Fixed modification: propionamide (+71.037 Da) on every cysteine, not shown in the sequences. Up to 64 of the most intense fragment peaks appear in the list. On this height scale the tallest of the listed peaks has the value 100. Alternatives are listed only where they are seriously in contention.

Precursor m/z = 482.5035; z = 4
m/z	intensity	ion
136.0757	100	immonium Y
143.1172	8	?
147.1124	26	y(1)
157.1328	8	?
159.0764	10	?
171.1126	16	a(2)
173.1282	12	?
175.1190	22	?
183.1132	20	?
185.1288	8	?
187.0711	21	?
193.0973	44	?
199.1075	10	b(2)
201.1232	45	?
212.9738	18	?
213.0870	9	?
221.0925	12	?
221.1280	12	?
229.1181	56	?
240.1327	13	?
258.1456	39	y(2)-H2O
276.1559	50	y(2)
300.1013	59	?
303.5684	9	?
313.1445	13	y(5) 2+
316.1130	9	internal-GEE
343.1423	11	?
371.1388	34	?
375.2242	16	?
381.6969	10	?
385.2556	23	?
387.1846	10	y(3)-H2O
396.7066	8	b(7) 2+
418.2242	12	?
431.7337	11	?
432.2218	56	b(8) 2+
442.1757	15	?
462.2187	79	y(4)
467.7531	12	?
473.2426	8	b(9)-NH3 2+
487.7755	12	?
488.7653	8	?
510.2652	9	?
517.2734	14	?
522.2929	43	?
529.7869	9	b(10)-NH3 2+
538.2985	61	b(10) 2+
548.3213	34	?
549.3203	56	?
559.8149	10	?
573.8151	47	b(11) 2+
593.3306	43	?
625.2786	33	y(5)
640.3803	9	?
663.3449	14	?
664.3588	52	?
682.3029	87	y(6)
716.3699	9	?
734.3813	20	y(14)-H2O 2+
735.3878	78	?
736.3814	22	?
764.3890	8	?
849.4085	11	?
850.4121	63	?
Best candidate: TPDKVNHAVLAVGYGEEK
Est. probability: 99%
Theoretical neutral mass: 1925.9847 Da
Error: +0.1 ppm
Matched intensity: 40%
Bond coverage: 10 of 17
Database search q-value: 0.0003
Protein match: Pro-cathepsin H (CTSH, Q3T0I2)
Order not shown by the fragments: T1-P2, D3-H7, V9-L10, G15-E16

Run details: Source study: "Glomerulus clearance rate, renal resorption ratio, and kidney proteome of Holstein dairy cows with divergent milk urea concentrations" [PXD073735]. The biological source of the sample is Bos taurus. Conditions of this sample: strain: German Holstein; material: kidney cortex and medulla; medium: total mixed ration, 15% crude protein. The digest was prepared with trypsin. Run on Q Exactive HF.